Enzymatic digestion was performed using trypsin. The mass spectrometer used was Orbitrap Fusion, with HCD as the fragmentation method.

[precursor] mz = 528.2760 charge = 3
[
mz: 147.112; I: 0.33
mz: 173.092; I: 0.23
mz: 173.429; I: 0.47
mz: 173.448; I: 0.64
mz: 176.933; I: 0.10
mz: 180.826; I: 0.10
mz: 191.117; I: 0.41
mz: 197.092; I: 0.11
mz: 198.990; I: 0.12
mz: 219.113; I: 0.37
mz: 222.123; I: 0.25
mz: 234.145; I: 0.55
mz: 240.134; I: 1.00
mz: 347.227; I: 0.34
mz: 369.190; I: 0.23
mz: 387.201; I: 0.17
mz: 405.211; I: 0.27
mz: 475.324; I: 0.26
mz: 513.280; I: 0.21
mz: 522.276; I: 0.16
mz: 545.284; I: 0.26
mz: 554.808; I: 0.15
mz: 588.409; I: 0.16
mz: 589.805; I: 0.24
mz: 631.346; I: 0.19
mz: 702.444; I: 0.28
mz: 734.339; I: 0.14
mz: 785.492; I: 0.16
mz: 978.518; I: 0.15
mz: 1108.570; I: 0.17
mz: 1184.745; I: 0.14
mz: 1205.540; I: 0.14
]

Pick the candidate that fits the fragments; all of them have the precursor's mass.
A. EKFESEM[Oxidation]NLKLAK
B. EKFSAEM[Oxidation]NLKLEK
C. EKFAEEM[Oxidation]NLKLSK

Pick C, EKFAEEM[Oxidation]NLKLSK.

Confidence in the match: 0.99
Annotated peaks:
m/z 147.112: y1
m/z 234.145: y2
m/z 347.227: y3
m/z 475.324: y4
m/z 588.409: y5
m/z 702.444: y6
m/z 978.518: y8
m/z 589.805: y10^2
m/z 405.211: b3
m/z 734.339: b6
m/z 545.284: y9-H2O^2
m/z 240.134: b2-H2O
m/z 387.201: b3-H2O
m/z 522.276: prec-H2O^3
m/z 191.117: FA-CO internal
m/z 219.113: FA internal